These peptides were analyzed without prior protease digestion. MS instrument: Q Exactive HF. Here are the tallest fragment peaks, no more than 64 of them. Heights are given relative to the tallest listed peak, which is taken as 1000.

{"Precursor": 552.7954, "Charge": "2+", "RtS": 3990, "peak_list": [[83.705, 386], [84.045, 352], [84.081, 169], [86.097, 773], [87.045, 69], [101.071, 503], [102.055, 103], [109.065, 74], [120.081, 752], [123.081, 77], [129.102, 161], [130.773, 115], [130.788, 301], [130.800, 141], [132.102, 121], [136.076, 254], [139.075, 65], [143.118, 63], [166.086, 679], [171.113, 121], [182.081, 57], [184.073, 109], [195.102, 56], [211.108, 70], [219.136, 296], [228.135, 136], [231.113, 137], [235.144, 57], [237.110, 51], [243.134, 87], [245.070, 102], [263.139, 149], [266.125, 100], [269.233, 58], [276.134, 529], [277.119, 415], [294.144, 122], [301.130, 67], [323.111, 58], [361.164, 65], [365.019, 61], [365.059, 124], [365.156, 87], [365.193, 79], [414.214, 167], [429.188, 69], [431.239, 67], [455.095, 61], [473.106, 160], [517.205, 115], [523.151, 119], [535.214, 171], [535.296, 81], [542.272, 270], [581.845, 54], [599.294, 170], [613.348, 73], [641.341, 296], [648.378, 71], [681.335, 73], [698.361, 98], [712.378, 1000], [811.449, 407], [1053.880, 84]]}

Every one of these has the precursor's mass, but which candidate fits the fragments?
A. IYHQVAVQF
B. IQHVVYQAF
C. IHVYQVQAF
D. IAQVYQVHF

A, i.e. IYHQVAVQF. Counting the matched b and y ions gives 7 for A, 1 for B, 2 for C and 1 for D.

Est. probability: 99%
Interpreted peaks:
* 84.045 = Q-NH3 immonium
* 86.097 = L/I immonium
* 101.071 = Q immonium
* 120.081 = F immonium
* 136.076 = Y immonium
* 143.118 = internal VA-CO
* 166.086 = y1
* 171.113 = internal VA
* 228.135 = internal QV
* 266.125 = internal HQ
* 276.134 = y2-H2O
* 277.119 = y2-NH3
* 294.144 = y2
* 301.130 = internal YH
* 365.193 = internal HQV
* 414.214 = b3
* 429.188 = internal YHQ
* 542.272 = b4
* 613.348 = a5
* 641.341 = b5
* 712.378 = b6
* 811.449 = b7